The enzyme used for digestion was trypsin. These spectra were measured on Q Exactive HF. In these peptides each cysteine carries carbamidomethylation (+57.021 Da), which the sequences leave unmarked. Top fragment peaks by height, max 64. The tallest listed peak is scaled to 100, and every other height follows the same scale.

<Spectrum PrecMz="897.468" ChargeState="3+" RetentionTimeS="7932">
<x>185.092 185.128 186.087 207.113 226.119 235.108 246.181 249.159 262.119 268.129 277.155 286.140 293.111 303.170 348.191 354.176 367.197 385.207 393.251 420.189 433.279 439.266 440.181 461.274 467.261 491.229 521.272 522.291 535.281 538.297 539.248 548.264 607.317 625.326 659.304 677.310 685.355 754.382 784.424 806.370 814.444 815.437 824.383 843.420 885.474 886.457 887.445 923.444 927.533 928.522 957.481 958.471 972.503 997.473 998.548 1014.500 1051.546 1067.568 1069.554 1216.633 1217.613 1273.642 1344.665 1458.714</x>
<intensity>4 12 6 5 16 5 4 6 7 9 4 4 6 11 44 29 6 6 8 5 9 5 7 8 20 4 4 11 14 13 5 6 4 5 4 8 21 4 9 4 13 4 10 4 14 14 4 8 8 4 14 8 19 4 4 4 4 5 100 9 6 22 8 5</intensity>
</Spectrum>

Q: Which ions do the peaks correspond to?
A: 185.092: internal PS, 185.128: b2, 186.087: internal NA, 207.113: internal AY-CO, 226.119: internal PQ, 235.108: internal AY, 246.181: y2, 249.159: internal YL-CO, 262.119: internal FN, 268.129: internal PST-H2O, 277.155: internal YL, 286.140: internal PST, 293.111: internal YE, 348.191: b3, 354.176: internal PQQ, 385.207: internal PSTV, 393.251: y3, 420.189: internal ASFN, 433.279: a4, 440.181: internal YEF, 461.274: b4, 467.261: internal LPQQ, 522.291: y4, 535.281: y9++, 538.297: internal PQQIA, 539.248: internal VYEF, 625.326: internal PQQIAS, 677.310: internal PSTVYE, 685.355: y5, 784.424: y6, 814.444: b7, 885.474: y7, 927.533: b8, 972.503: y8, 1051.546: y9-H2O, 1069.554: y9, 1216.633: y10, 1273.642: y11, 1344.665: y12, 1458.714: y13

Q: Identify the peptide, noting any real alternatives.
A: LAYLPQQIASFNAGFPSTVYEFVK [99%]